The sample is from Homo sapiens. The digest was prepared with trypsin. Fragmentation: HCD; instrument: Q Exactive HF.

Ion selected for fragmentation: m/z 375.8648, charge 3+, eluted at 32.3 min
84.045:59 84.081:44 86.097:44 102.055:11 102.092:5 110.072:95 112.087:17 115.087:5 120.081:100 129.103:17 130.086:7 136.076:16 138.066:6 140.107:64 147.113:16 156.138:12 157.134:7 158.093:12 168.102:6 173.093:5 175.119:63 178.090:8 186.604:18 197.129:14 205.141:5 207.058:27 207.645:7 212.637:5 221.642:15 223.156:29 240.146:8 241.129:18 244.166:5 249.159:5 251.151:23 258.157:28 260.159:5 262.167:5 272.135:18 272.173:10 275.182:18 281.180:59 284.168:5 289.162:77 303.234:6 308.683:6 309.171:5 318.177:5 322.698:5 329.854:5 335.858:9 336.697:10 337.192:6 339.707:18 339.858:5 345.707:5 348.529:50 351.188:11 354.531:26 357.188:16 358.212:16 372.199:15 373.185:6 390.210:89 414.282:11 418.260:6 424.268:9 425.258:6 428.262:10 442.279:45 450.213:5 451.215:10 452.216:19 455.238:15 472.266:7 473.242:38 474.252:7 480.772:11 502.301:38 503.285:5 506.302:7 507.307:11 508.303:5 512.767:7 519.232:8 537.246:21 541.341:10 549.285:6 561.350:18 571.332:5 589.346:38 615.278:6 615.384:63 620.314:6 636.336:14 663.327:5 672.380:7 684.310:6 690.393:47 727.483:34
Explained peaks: 112.087 imm(R-17); 120.081 imm(F); 158.093 y1-17; 175.119 y1; 186.604 y3-18(2+); 212.637 b3-18(2+); 221.642 b3(2+); 240.146 b2-18; 241.129 b2-17; 258.157 b2; 272.135 y2-17; 289.162 y2; 354.531 prec-64(3+); 372.199 y3-18; 373.185 y3-17; 390.210 y3; 414.282 a3; 424.268 b3-18; 442.279 b3; 480.772 y7-64(2+); 512.767 y7(2+); 519.232 y4-18; 537.246 y4; 561.350 a4; 571.332 b4-18; 589.346 b4; 620.314 y5-64; 672.380 b5-64; 684.310 y5
Top candidate: TRK(prop)FM(ox)TNR
How sure: 90%
Next best: none in contention
Modifications: propionylation on K3 and oxidation on M5
Monoisotopic mass: 1124.5761 Da
Matched intensity: 37%
Protein's organism: Homo sapiens
Observed mass: 1124.573 Da
Order taken from the database: none